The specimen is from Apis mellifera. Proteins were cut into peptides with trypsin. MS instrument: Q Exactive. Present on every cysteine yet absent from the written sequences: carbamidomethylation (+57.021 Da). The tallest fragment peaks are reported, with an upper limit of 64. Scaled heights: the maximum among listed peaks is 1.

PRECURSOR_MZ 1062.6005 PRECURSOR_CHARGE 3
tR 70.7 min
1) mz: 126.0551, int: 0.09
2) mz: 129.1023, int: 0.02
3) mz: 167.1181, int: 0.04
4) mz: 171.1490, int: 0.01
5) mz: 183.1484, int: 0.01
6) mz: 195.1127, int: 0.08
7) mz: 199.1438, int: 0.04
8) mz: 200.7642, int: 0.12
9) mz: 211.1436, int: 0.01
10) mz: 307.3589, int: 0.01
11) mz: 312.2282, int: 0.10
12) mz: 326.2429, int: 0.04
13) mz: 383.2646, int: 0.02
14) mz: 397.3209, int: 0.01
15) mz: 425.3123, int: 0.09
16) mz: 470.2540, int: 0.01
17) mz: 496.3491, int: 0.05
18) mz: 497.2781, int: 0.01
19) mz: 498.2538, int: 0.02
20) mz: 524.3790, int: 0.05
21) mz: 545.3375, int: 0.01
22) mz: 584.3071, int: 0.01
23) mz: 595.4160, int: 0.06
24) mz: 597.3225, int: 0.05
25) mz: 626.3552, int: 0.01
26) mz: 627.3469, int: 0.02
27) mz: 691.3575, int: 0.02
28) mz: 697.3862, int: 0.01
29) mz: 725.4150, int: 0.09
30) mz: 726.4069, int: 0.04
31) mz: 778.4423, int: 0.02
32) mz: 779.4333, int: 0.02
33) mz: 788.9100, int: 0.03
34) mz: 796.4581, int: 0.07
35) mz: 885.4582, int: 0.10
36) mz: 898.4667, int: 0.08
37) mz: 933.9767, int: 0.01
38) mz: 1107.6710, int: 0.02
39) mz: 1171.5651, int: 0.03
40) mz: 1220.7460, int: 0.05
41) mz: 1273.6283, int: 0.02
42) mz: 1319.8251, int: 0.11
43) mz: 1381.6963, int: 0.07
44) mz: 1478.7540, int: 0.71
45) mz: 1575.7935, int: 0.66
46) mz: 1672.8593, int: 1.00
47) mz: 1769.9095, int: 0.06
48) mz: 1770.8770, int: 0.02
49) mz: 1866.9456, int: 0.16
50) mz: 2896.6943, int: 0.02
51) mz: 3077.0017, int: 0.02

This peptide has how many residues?
31 residues.

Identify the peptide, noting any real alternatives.
VVLLVAKPETGIVPPPPPPIASDNSLSPQPR
How sure: near certain, 99%

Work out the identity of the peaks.
167.1181 -> int(PP-CO) | 171.1490 -> a2 | 183.1484 -> int(PI-CO) | 195.1127 -> int(PP) | 199.1438 -> b2 | 211.1436 -> int(PI) | 312.2282 -> b3 | 326.2429 -> int(VLL) | 425.3123 -> b4 | 497.2781 -> y4 | 498.2538 -> y9-H2O++ | 524.3790 -> b5 | 545.3375 -> b11-H2O++ | 584.3071 -> y5 | 595.4160 -> b6 | 597.3225 -> int(PETGIV) | 691.3575 -> y13++ | 697.3862 -> y6 | 885.4582 -> y17++ | 898.4667 -> y8 | 933.9767 -> y18++ | 1107.6710 -> b11 | 1171.5651 -> y11 | 1220.7460 -> b12 | 1319.8251 -> b13 | 1381.6963 -> y13 | 1478.7540 -> y14 | 1575.7935 -> y15 | 1672.8593 -> y16 | 1769.9095 -> y17 | 1866.9456 -> y18